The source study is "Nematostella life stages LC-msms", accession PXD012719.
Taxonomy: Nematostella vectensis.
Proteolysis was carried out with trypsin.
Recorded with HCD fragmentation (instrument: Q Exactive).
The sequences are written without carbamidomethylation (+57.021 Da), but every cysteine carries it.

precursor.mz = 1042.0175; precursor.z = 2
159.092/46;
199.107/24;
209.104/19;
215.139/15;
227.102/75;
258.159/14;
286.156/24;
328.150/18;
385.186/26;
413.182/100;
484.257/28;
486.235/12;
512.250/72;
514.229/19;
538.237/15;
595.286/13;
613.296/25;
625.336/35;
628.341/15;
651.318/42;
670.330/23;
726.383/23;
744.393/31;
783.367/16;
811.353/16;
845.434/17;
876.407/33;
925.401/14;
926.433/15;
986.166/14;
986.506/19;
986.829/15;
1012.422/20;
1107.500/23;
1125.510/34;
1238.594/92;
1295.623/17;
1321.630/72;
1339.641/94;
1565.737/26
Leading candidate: TNGQHICGGSLITPEWVLT
Confidence: very strong, 99%
Could also be: none
Mods: only the fixed ones
Monoisotopic mass: 2082.0204 Da
Precursor error: +0.0 ppm
Intensity explained: 83%
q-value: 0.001
Protein's organism: Nematostella vectensis
Residues the ladder does not order: T1-H5, P14-E15, V17-T19
Peak identities:
ion	m/z
imm. W	159.092
internal TP	199.107
y2-H2O+	215.139
internal PE	227.102
internal WV-CO	258.159
internal WV	286.156
internal TPE	328.150
internal PEW	413.182
internal PEWV	512.250
internal TPEW	514.229
b5+	538.237
internal PEWVL	625.336
b6+	651.318
b13++	670.330
y6-H2O+	726.383
y6+	744.393
b15++	783.367
b7+	811.353
y7+	845.434
b16++	876.407
b9+	925.401
b10+	1012.422
b11-H2O+	1107.500
b11+	1125.510
b12+	1238.594
b13-H2O+	1321.630
b13+	1339.641
b15+	1565.737